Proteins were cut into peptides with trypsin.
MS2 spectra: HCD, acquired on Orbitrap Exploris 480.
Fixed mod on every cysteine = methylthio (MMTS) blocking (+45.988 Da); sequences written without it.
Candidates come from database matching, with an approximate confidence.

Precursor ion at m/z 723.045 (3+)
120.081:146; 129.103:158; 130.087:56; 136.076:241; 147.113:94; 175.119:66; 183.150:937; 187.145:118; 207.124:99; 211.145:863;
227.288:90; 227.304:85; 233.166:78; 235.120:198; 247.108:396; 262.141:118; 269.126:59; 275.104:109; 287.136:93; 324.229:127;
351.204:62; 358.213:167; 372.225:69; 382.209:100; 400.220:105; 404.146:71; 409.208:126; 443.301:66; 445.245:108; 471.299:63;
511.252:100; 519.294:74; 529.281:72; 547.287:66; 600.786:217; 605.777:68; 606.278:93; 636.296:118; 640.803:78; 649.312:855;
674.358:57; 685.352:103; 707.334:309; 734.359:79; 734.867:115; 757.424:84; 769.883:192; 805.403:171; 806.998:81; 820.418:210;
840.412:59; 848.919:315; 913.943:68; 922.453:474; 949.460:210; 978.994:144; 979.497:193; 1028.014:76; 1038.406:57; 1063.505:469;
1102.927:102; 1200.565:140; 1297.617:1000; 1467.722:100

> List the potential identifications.
IPLFSAAGLPHNEIAAQICR (99%)

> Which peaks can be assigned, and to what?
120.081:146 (Imm-F); 129.103:158 (unassigned); 130.087:56 (unassigned); 136.076:241 (unassigned); 147.113:94 (unassigned); 175.119:66 (y1); 183.150:937 (a2); 187.145:118 (unassigned); 207.124:99 (int PH-28); 211.145:863 (b2);
227.288:90 (unassigned); 227.304:85 (unassigned); 233.166:78 (unassigned); 235.120:198 (int PH); 247.108:396 (unassigned); 262.141:118 (unassigned); 269.126:59 (unassigned); 275.104:109 (unassigned); 287.136:93 (int SAAG); 324.229:127 (b3);
351.204:62 (unassigned); 358.213:167 (int PLF); 372.225:69 (unassigned); 382.209:100 (unassigned); 400.220:105 (unassigned); 404.146:71 (unassigned); 409.208:126 (unassigned); 443.301:66 (a4); 445.245:108 (int PLFS); 471.299:63 (b4);
511.252:100 (unassigned); 519.294:74 (unassigned); 529.281:72 (unassigned); 547.287:66 (unassigned); 600.786:217 (y10(2+)); 605.777:68 (unassigned); 606.278:93 (unassigned); 636.296:118 (y5); 640.803:78 (y11-17(2+)); 649.312:855 (y11(2+));
674.358:57 (b13(2+)); 685.352:103 (y19(3+)); 707.334:309 (y6); 734.359:79 (y13(2+)); 734.867:115 (y13(2+) iso1); 757.424:84 (b8); 769.883:192 (y14(2+)); 805.403:171 (y15(2+)); 806.998:81 (unassigned); 820.418:210 (y7);
840.412:59 (y16-17(2+)); 848.919:315 (y16(2+)); 913.943:68 (y17-17(2+)); 922.453:474 (y17(2+)); 949.460:210 (y8); 978.994:144 (y18(2+)); 979.497:193 (y18(2+) iso1); 1028.014:76 (unassigned); 1038.406:57 (unassigned); 1063.505:469 (y9);
1102.927:102 (unassigned); 1200.565:140 (y10); 1297.617:1000 (y11); 1467.722:100 (y13)